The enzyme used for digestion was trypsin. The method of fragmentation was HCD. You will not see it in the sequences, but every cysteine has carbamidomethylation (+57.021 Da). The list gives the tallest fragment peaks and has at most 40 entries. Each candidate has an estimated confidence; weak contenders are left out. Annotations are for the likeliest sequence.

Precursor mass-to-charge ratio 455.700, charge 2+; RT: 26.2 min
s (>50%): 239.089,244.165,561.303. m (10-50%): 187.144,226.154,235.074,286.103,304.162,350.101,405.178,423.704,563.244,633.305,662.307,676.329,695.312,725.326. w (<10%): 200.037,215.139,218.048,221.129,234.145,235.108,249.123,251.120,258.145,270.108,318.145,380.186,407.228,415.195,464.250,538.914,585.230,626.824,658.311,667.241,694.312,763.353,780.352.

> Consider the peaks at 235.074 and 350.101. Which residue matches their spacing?
gap=115.027; residue=aspartate (D); residue mass=115.027

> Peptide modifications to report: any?
Yes. The peptide carries the following: oxidation on M2.

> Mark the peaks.
226.154 -> y2-H2O, 235.074 -> b2, 244.165 -> y2, 270.108 -> internal-DPG, 286.103 -> b3-CH4SO, 318.145 -> internal-PGY, 350.101 -> b3, 407.228 -> y3, 415.195 -> internal-PGYP, 423.704 -> precursor-CH4SO 2+, 464.250 -> y4, 561.303 -> y5, 667.241 -> b6, 676.329 -> y6

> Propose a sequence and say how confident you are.
SM(ox)DPGYPK [confident, 99%]

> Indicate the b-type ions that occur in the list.
b2, b3 and b6.

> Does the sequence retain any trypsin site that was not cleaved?
No site was missed.

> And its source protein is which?
Interstitial collagenase (MMP1, P03956), residues 406 to 413.

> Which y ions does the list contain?
y2, y3, y4, y5 and y6.